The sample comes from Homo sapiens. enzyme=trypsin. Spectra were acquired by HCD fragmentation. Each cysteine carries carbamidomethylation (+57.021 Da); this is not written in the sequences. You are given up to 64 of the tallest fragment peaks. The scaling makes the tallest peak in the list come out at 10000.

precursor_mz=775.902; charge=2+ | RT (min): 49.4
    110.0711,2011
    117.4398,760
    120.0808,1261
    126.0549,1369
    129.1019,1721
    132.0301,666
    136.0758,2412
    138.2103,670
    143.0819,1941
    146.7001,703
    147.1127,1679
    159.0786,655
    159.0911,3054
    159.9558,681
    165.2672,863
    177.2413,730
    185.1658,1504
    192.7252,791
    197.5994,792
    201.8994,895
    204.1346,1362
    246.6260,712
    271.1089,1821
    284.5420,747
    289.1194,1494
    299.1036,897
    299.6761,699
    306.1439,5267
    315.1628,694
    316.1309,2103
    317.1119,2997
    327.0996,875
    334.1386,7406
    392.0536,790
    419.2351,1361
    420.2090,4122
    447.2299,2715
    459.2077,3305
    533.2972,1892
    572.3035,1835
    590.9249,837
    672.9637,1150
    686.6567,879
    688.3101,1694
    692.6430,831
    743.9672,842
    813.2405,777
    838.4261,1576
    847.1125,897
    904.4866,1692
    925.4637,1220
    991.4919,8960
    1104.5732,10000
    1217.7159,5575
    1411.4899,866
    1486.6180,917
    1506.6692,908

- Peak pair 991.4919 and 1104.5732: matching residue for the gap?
  Gap: 113.0813 | Match: leucine or isoleucine (L/I) | Residue mass: 113.0841

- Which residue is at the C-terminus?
  The residue is lysine (K).

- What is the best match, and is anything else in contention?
  [Acetyl]-QYIISEELISEGK (high)

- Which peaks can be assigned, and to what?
  147.1127 → y1
204.1346 → y2
420.2090 → y4
533.2972 → y5
991.4919 → y9
1104.5732 → y10
334.1386 → b2
447.2299 → b3
129.1019 → y1-18
315.1628 → y3-18
316.1309 → b2-18
317.1119 → b2-17
143.0819 → a1
306.1439 → a2
419.2351 → a3
459.2077 → internal ISEE
136.0758 → imm Y

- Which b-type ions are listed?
  b2 and b3.

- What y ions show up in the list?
  y1, y2, y4, y5, y9 and y10.

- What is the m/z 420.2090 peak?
  m/z: 420.2090 | Ion: y4 | Description: the last 4 residues (SEGK), charge 1+

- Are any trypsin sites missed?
  Count: 0.